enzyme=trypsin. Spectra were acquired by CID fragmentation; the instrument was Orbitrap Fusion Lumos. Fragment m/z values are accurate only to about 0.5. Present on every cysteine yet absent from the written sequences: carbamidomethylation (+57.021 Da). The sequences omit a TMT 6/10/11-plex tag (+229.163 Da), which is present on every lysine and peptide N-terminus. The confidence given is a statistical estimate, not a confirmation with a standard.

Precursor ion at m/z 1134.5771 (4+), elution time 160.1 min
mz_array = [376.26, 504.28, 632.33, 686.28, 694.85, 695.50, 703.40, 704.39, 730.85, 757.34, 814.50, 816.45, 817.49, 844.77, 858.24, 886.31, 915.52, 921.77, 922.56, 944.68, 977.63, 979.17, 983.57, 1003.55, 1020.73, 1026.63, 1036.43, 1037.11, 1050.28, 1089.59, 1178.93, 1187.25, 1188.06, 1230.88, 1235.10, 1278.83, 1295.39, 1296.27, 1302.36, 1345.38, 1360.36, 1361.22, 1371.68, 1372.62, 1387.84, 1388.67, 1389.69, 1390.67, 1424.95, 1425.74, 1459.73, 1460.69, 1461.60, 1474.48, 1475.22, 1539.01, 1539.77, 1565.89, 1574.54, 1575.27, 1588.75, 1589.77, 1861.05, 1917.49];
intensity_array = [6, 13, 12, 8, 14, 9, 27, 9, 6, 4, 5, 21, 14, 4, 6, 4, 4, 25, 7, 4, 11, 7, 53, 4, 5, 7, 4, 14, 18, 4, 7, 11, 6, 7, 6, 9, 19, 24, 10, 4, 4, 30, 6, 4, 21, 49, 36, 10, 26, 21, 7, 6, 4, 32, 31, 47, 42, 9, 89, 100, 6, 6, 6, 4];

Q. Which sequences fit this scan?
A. VDTGVILEEGELKDDGEDSEMQVEAPSDSSVIAQQK - 0.99

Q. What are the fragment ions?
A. 376.26 (y1); 504.28 (y2); 632.33 (y3); 694.85 (y11 2+); 703.40 (y4); 704.39 (y4 M+1); 730.85 (y12 2+); 814.50 (b6); 816.45 (y5); 915.52 (y6); 921.77 (b13 2+); 979.17 (b14 2+); 1036.43 (b15 2+); 1089.59 (y8); 1187.25 (b18 2+); 1295.39 (b20 2+); 1371.68 (b11); 1372.62 (b11 M+1); 1388.67 (y11); 1389.69 (y11 M+1); 1424.95 (b22 2+); 1459.73 (y12); 1460.69 (y12 M+1); 1474.48 (b23 2+); 1539.01 (b24 2+); 1574.54 (b25 2+); 1588.75 (y13); 1589.77 (y13 M+1)

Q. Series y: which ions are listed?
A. y1, y2, y3, y4, y5, y6, y8, y11, y12 and y13.

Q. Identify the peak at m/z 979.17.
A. The signal at m/z 979.17 corresponds to b14 2+, namely the first 14 residues (VDTGVILEEGELKD), charge 2+.

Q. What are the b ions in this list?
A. b6, b11, b13, b14, b15, b18, b20, b22, b23, b24 and b25.